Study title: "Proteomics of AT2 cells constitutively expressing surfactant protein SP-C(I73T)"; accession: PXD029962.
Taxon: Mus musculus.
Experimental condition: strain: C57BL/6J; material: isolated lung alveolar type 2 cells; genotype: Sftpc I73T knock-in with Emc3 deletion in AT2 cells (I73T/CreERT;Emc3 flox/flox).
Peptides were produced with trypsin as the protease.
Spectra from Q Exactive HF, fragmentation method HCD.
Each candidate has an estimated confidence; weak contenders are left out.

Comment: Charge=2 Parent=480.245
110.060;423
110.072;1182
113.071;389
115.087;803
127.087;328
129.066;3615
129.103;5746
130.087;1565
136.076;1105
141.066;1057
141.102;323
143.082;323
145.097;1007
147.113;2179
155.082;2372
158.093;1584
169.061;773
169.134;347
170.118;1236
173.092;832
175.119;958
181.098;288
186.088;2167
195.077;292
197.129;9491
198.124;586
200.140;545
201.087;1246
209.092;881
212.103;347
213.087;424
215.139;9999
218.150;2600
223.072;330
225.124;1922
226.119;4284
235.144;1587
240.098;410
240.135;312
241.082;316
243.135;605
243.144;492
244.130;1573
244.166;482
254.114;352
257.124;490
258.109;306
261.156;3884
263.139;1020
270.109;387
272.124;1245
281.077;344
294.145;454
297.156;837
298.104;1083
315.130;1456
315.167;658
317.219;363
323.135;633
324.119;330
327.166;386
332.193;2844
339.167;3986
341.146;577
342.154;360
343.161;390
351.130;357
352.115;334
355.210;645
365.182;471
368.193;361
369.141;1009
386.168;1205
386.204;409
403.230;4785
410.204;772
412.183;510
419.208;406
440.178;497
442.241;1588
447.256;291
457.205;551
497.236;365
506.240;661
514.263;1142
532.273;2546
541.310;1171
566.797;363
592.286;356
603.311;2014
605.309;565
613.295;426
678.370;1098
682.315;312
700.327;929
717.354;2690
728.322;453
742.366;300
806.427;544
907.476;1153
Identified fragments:
147.113 y1 +K
261.156 y2 +N
332.193 y3 +A
403.230 y4 +A
532.273 y5 +E
603.311 y6 +A
717.354 y7 +N
243.135 b2 +EI
129.103 y1-H2O
130.087 y1-NH3
243.144 y2-H2O
244.130 y2-NH3
315.167 y3-NH3
386.204 y4-NH3
514.263 y5-H2O
700.327 y7-NH3
225.124 b2-H2O
339.167 b3-H2O
410.204 b4-H2O
215.139 a2
254.114 int AEA-H2O
257.124 int AAN
272.124 int AEA
315.130 int NAE
343.161 int AEAA
386.168 int NAEA
Top candidate: EINAEAANK
Match probability: 0.99
Not ruled out: none
Modifications: none | Explained intensity: 45% | Bonds covered: 7 of 8 | Protein: BPI fold-containing family B member 1 (Bpifb1, Q61114) | Position in protein: 322-330 | Organism: Mus musculus | Neutral mass: 958.475 Da | Order taken from the database: E1-I2